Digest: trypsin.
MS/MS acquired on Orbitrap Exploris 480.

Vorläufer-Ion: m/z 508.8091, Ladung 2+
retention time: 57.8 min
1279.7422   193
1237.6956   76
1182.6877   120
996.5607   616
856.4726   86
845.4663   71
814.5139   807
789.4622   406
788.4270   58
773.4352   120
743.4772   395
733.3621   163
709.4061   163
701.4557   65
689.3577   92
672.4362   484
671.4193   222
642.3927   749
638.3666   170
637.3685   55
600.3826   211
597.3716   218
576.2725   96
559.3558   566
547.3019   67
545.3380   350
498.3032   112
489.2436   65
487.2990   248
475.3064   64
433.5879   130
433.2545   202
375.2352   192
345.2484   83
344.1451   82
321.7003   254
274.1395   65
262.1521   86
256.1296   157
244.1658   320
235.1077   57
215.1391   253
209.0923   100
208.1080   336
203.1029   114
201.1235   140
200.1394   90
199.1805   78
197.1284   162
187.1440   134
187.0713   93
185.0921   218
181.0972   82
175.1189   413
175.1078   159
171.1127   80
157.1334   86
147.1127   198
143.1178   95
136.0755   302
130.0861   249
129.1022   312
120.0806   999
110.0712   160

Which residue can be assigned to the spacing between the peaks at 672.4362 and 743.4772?
Taking the difference yields 71.0410, in agreement with alanine (A), residue mass 71.0371.

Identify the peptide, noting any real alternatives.
TTAALGLTLR
Certainty: firm, 99%
Next best: none

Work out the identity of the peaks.
  175.1078 a2+
  175.1189 y1+
  185.0921 b2-H2O+
  203.1029 b2+
  256.1296 b3-H2O+
  274.1395 b3+
  559.3558 y5+
  672.4362 y6+
  743.4772 y7+
  814.5139 y8+

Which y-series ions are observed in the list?
y1, y5, y6, y7 and y8.

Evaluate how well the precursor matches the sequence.
Calc. m/z 508.8086, error +1.0 ppm.